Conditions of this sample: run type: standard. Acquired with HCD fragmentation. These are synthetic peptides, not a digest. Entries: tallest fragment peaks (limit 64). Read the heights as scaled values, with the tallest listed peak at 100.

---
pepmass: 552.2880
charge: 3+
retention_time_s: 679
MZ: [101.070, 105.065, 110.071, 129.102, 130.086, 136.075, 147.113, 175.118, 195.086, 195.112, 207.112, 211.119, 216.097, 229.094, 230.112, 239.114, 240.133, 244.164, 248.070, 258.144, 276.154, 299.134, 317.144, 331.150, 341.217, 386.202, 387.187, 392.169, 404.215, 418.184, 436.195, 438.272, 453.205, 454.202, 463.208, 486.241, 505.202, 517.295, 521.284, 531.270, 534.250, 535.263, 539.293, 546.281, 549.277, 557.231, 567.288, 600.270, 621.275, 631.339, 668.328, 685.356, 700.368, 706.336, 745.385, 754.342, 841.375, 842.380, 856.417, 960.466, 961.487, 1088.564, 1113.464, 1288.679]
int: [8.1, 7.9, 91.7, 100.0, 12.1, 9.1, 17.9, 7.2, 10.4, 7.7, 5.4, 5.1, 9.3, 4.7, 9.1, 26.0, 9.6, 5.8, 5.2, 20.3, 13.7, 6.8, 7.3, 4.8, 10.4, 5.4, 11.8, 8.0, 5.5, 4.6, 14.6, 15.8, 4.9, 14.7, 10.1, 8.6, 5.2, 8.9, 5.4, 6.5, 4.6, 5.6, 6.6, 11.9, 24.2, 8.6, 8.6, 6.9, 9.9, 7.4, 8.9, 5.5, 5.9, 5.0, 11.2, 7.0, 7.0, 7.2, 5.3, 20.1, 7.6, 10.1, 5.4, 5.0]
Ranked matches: {"HTQSIKSQNNLQEK": "secure"}
PTMs: none; Molecular formula: C68H115N23O25; Monoisotopic mass: 1653.8434 Da; Precursor neutral mass: 1653.842 Da; Residues the ladder does not order: H1-T2, S7-Q8
Ions assigned: y1 (147.113); y2 (276.154); y3 (404.215); y4 (517.295); y5 (631.339); y6 (745.385); y8 (960.466); y9 (1088.564); y11 (1288.679); b2 (239.114); b4 (454.202); b5 (567.288); y1-H2O (129.102); y1-NH3 (130.086); y2-H2O (258.144); y3-H2O (386.202); y3-NH3 (387.187); y7-NH3 (856.417); y12-NH3²⁺ (700.368); b4-H2O (436.195); b5-H2O (549.277); a2 (211.119); a5 (539.293); parent-H2O³⁺ (546.281); int(QS) (216.097); int(NN) (229.094); int(TQ) (230.112); int(TQS-H2O) (299.134); int(TQS) (317.144); Q immonium (101.070); H immonium (110.071)